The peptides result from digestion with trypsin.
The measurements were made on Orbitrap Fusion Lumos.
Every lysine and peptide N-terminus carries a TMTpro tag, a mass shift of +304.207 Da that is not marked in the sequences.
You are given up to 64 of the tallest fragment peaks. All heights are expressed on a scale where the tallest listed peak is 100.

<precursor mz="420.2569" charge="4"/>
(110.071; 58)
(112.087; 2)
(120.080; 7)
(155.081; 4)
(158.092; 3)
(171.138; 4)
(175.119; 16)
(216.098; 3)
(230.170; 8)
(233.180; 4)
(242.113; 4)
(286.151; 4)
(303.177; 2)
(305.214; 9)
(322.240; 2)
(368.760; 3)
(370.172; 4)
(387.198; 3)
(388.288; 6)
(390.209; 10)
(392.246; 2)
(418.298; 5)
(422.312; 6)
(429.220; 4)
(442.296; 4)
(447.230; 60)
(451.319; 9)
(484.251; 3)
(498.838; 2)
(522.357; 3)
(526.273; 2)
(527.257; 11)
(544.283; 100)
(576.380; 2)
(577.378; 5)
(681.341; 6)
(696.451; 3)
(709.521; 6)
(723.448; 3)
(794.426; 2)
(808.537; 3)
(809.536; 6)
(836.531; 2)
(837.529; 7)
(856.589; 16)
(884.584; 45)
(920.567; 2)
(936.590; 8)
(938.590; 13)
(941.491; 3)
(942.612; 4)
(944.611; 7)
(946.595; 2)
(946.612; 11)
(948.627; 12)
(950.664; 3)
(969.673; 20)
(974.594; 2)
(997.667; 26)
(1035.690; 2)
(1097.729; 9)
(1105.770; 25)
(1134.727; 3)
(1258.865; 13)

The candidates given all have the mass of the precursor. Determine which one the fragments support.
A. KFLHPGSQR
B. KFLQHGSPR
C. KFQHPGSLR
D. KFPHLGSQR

KFLHPGSQR, option A.

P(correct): 99%
Matched peaks:
mz,ion
544.283,y5
447.230,y4
110.071,immonium H
884.584,b2
997.667,b3
969.673,a3
856.589,a2
175.119,y1
527.257,y5-NH3
390.209,y3
305.214,cleaved tag
120.080,immonium F
681.341,y6
709.521,a1
429.220,y4-H2O
286.151,y2-NH3
370.172,int. PGSQ
155.081,int. PG
242.113,int. PGS
941.491,y8
158.092,y1-NH3
216.098,int. SQ
1134.727,b4
112.087,immonium R-NH3
303.177,y2
526.273,y5-H2O
794.426,y7